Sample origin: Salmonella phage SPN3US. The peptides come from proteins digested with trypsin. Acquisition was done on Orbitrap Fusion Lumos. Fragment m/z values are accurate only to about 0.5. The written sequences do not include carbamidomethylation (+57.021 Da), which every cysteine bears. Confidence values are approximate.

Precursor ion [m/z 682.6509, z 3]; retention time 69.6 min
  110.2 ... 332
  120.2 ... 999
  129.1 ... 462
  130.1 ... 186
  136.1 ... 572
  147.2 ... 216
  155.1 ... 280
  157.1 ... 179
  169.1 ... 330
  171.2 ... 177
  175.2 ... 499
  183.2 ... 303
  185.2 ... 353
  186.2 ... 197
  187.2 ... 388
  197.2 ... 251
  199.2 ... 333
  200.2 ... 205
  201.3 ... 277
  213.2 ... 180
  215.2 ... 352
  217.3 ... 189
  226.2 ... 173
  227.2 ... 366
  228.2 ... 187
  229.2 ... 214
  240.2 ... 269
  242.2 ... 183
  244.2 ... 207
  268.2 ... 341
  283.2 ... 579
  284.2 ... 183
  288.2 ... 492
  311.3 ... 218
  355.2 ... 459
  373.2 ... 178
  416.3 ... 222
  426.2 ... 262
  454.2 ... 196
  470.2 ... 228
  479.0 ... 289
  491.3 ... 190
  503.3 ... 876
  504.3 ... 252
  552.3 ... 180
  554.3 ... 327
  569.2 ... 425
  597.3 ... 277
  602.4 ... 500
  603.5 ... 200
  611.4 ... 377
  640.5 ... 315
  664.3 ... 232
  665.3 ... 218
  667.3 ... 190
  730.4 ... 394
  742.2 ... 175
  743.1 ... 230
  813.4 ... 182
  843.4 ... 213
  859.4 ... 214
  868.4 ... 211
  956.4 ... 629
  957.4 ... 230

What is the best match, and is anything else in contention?
FYDIDEGHILMDGHDLR (0.99)

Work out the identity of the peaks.
Imm-F at 120.2 | y13+++ at 503.3 | y8 at 956.4 | a2 at 283.2 | Imm-Y at 136.1 | b10++ at 602.4 | y1 at 175.2 | y2 at 288.2 | Imm-H at 110.2 | y8++ at 479.0 | y5 at 597.3 | b3 at 426.2 | y8 isotope at 957.4 | b2 at 311.3 | y7 at 843.4 | y15++ at 868.4 | b14-H2O++ at 813.4 | y1-H2O at 157.1

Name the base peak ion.
m/z 120.2 corresponds to Imm-F, i.e. the immonium ion of phenylalanine.